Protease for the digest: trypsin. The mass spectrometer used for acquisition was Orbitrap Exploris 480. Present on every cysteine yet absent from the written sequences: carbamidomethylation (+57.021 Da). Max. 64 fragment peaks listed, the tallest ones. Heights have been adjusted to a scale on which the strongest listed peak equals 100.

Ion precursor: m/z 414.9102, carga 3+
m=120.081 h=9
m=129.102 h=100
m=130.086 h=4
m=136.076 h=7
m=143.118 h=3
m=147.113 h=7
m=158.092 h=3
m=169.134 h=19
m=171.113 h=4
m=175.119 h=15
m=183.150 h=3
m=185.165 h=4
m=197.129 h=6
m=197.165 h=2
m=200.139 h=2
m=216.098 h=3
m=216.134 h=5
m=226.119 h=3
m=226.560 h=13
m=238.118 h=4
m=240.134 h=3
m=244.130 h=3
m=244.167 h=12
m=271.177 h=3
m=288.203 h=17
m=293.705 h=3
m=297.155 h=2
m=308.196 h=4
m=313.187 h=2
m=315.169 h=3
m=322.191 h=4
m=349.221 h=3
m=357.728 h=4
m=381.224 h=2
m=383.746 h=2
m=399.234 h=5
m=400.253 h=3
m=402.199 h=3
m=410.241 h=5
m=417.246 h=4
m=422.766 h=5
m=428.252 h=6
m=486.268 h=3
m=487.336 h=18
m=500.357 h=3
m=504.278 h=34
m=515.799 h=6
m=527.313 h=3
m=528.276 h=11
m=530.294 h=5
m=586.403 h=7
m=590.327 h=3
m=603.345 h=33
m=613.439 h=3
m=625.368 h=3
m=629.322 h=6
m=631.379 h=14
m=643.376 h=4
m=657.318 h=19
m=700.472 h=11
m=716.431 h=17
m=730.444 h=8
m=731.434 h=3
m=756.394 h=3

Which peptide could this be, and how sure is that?
RLEEEVAKLR
Confidence in the match: confident, 99%

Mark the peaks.
| m/z | ion |
|---|---|
| 158.092 | y1-NH3 |
| 175.119 | y1 |
| 200.139 | y3-NH3++ |
| 244.167 | y4++ |
| 271.177 | y2-NH3 |
| 288.203 | y2 |
| 293.705 | y5++ |
| 349.221 | y6-H2O++ |
| 381.224 | b3-H2O |
| 399.234 | b3 |
| 428.252 | internal-EVAK |
| 487.336 | y4 |
| 528.276 | b4 |
| 586.403 | y5 |
| 629.322 | a5 |
| 657.318 | b5 |
| 756.394 | b6 |
Probable second peptide in the scan: SKADKLVSELR, 3+, precursor 415.91. Ions: b2 216.134, b4 402.199, y3 417.246, y4 504.278, b5 530.294, y5 603.345, b6 643.376, y6 716.431